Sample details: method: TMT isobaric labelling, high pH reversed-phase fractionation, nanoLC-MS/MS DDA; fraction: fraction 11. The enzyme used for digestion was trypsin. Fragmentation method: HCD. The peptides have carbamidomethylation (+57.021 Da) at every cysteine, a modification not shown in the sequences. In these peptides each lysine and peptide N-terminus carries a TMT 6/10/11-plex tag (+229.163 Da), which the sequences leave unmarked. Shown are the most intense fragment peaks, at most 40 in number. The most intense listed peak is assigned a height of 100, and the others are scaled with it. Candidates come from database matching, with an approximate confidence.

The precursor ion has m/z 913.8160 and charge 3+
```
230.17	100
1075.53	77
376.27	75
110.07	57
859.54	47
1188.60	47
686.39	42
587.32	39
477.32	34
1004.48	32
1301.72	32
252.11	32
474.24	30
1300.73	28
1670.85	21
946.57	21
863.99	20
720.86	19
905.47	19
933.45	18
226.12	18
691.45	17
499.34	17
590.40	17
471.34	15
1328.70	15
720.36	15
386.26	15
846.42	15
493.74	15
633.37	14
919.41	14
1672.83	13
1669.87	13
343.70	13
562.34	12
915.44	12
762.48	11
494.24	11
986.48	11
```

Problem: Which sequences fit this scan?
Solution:
  EDLVCSAALHNPQESPATLTK: 0.99

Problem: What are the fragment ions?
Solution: 376.27 y1+ +K, 477.32 y2+ +T, 590.40 y3+ +L, 691.45 y4+ +T, 762.48 y5+ +A, 859.54 y6+ +P, 946.57 y7+ +S, 1300.73 y10+ +PQE, 474.24 b2+ +ED, 587.32 b3+ +L, 686.39 b4+ +V, 846.42 b5+ +C, 933.45 b6+ +S, 1004.48 b7+ +A, 1075.53 b8+ +A, 1188.60 b9+ +L, 720.36 b11++ +HN, 915.44 b6-H2O+, 986.48 b7-H2O+, 226.12 int PQ, 252.11 int HN, 110.07 immonium H, 230.17 whole tag, 720.86 b11++ M+1, 1301.72 y10+ M+1

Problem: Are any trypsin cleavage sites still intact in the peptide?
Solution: Zero.

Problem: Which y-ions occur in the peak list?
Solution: y1, y2, y3, y4, y5, y6, y7 and y10.

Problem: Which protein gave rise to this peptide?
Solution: Reticulon-4 (Rtn4, Q99P72, Mus musculus), residues 315 to 335.